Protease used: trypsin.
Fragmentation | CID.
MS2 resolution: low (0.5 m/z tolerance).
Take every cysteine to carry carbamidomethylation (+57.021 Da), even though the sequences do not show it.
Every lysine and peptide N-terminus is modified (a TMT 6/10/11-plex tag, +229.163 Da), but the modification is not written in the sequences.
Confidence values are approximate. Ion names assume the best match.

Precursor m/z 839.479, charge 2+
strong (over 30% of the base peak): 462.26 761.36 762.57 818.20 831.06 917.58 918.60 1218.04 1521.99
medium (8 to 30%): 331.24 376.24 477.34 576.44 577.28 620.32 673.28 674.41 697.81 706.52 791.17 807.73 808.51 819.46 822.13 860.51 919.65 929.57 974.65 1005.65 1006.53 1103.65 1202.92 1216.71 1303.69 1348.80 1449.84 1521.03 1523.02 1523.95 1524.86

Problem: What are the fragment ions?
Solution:
b1 331.24
y1 376.24
b2 462.26
y2 477.34
y3 576.44
b5 761.36
b6 860.51
y6 917.58
y9 1216.71

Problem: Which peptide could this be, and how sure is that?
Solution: TMPSDVLEVTK
Confidence: 99%

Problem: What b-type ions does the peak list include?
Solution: b1, b2, b5 and b6.